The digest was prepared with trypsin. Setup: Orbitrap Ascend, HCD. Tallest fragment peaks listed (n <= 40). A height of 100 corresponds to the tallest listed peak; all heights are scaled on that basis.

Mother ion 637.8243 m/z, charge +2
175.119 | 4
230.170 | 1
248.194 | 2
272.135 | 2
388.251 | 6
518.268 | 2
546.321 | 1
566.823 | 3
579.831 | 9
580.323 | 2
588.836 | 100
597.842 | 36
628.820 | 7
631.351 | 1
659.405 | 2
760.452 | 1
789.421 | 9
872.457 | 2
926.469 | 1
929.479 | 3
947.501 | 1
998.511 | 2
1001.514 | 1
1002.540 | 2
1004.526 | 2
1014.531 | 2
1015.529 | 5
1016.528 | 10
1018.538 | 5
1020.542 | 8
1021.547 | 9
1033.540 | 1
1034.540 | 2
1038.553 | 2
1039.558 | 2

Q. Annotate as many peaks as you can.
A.
prec-H3PO4++: 588.836
y7: 789.421
prec-H2O++: 628.820
y1: 175.119
y4: 518.268
b4-H3PO4: 659.405
y2-NH3: 272.135
b7-H3PO4: 1002.540
y5: 631.351
b3-H3PO4: 546.321
b5-H3PO4: 760.452

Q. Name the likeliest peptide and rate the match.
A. (tmtpro)-T(ph)GTLTQNR (very strong)

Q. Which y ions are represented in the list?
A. y1, y4, y5 and y7.

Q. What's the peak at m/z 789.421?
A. The peak at m/z 789.421 is the ion y7, which here means the last 7 residues (GTLTQNR), charge 1+.

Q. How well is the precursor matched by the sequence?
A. The error is -0.9 ppm, given a calculated m/z of 637.8249.

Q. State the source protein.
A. Sodium/potassium-transporting ATPase subunit alpha-1 (ATP1A1, P05023), residues 378 to 385; the same sequence is also encoded elsewhere (other genes: 5).